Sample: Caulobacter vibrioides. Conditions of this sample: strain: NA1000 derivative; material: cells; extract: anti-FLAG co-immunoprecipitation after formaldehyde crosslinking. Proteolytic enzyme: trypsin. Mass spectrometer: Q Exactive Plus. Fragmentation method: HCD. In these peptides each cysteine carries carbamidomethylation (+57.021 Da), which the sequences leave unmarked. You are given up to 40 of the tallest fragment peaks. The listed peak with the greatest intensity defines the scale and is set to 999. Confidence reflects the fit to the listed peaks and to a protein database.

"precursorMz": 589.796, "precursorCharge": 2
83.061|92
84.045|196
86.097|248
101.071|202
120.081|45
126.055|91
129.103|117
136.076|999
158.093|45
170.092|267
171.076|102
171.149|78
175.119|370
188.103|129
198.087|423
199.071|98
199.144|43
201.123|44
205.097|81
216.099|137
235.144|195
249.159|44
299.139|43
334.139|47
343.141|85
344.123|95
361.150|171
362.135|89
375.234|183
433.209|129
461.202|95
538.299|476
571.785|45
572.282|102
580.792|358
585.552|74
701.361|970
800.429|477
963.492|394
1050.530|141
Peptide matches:
  QSYVYYSLR, 99%
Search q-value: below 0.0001
Organism: Caulobacter vibrioides
Residues the ladder does not order: S7-L8
Labelled peaks: 84.045 is imm. Q-NH3, 86.097 is imm. L/I, 101.071 is a1, 136.076 is imm. Y, 158.093 is y1-NH3, 175.119 is y1, 188.103 is a2, 198.087 is b2-H2O, 199.071 is b2-NH3, 201.123 is internal-SL, 216.099 is b2, 361.150 is b3-H2O, 362.135 is b3-NH3, 375.234 is y3, 461.202 is b4-NH3, 538.299 is y4, 580.792 is precursor-H2O++, 701.361 is y5, 800.429 is y6, 963.492 is y7, 1050.530 is y8